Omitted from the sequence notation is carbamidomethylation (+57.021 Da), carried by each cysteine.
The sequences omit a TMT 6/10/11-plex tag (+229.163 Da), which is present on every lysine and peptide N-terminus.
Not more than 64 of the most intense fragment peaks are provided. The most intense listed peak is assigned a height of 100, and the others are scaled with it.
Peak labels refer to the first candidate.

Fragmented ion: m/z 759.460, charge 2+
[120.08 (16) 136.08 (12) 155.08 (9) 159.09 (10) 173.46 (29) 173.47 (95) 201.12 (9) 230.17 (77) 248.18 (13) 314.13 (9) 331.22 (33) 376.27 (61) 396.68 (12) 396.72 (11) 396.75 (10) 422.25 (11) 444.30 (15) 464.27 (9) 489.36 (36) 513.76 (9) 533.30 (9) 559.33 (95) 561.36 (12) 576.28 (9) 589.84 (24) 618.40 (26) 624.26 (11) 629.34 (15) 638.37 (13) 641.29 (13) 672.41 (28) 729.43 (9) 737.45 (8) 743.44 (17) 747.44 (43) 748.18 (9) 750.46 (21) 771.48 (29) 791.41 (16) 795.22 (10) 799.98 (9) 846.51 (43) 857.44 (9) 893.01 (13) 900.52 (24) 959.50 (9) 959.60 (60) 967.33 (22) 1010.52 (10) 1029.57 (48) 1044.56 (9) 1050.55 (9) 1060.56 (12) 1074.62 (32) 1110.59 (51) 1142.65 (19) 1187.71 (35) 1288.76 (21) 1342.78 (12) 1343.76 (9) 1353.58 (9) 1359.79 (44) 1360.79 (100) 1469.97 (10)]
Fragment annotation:
m/z 376.27: y1
m/z 489.36: y2
m/z 618.40: y3
m/z 747.44: y4
m/z 846.51: y5
m/z 959.60: y6
m/z 1074.62: y7
m/z 1187.71: y8
m/z 331.22: b1
m/z 444.30: b2
m/z 559.33: b3
m/z 672.41: b4
m/z 771.48: b5
m/z 900.52: b6
m/z 1029.57: b7
m/z 1142.65: b8
m/z 729.43: y4-H2O
m/z 750.46: precursor-H2O++
m/z 230.17: tag ion
Candidate: TLDIVEELK
Confidence in the match: high
Runners-up: none
Calculated monoisotopic mass: 1516.9118 Da | Intensity explained: 48% | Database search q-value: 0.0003 | Source protein: Acetoacetate-CoA ligase-like protein (CTHT_0026510, G0S6K2) | Protein positions: 215-223 | Species: Chaetomium thermophilum | Order taken from the database: none

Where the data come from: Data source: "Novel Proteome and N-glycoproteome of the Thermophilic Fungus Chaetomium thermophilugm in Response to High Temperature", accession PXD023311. The sample was taken from Thermochaetoides thermophila. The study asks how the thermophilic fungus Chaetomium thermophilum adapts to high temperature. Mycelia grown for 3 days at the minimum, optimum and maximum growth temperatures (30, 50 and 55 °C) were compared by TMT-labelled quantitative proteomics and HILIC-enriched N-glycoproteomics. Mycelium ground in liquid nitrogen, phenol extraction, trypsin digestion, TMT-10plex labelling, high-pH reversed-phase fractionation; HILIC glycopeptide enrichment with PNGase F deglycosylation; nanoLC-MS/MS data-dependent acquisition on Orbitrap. The proteins had been digested by trypsin. The instrument was Q Exactive Plus, and the fragmentation method was HCD.